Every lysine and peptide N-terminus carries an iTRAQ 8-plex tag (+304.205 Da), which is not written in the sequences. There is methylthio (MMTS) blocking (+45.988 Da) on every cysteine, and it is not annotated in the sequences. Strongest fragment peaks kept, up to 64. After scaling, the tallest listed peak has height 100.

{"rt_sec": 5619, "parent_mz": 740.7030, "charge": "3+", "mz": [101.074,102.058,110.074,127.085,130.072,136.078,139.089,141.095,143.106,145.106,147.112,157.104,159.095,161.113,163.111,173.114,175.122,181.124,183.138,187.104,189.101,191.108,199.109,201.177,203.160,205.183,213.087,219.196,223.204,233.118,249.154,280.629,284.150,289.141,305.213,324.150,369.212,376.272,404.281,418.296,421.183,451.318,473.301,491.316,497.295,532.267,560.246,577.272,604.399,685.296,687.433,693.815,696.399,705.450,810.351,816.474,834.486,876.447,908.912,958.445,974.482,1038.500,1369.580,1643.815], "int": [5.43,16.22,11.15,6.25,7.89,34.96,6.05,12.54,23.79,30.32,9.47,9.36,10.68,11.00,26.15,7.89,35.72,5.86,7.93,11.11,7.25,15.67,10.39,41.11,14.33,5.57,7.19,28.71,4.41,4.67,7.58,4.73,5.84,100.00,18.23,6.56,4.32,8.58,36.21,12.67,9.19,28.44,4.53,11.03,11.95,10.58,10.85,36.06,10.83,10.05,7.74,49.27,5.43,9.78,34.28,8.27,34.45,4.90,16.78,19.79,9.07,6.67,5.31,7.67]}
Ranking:
  VSLTEPPEEEIDPCRR	90%
Molecular formula: C86[13C]7H154N25[15N]O32S2
Precursor mass error: +0.1 ppm
Cleavages seen: 7 of 15
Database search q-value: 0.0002
Observed mass: 2219.087 Da
Order taken from the database: P6-D12, P13-R15
Explained peaks: y1+ at 175.122, y4+ at 577.272, y4++ at 289.141, y11++ at 693.815, y15++ at 908.912, b1+ at 404.281, b2+ at 491.316, b3+ at 604.399, b4+ at 705.450, b5+ at 834.486, b12+ at 1643.815, y4-NH3+ at 560.246, y4-NH3++ at 280.629, y11-NH3+ at 1369.580, y11-NH3++ at 685.296, b2-H2O+ at 473.301, b4-H2O+ at 687.433, b5-H2O+ at 816.474, int(DP) at 213.087, tag ion at 305.213

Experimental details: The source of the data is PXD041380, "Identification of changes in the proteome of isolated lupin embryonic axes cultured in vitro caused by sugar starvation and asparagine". Species in the dataset: Lupinus albus and Lupinus mutabilis. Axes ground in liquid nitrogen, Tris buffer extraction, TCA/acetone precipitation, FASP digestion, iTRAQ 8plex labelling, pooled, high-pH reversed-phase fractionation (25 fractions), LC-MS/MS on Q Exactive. Conditions of this sample: material: embryonic axes; time: 96 h in vitro culture; medium: Heller medium. Enzyme used for proteolysis: trypsin. Instrument used: Q Exactive.